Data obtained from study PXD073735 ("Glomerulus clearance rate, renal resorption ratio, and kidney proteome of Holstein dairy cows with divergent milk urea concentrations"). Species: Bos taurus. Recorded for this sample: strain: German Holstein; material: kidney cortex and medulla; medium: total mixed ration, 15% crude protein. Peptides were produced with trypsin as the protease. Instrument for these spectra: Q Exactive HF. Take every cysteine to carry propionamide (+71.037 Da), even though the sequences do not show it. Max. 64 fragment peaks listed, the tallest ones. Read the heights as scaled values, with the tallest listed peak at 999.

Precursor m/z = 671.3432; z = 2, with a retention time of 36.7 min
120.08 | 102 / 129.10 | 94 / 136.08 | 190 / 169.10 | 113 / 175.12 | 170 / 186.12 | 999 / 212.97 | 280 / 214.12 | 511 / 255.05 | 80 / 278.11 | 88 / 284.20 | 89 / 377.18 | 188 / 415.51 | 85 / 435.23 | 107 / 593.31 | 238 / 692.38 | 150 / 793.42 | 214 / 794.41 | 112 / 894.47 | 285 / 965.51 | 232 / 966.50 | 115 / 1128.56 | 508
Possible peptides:
- NVYATTVGTPYR (firm)
Modifications: none
Formula: C60H92N16O19
Mass error: -0.5 ppm
Share of listed intensity explained: 77%
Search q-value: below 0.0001
Measured neutral mass: 1340.672 Da
Order not fixed by the main ion series: N1-V2, G8-T9, P10-Y11
Interpreted peaks:
186.12,a2
214.12,b2
1128.56,y10
894.47,y8
593.31,y5
965.51,y9
793.42,y7
136.08,immonium Y
377.18,b3
175.12,y1
692.38,y6
435.23,y3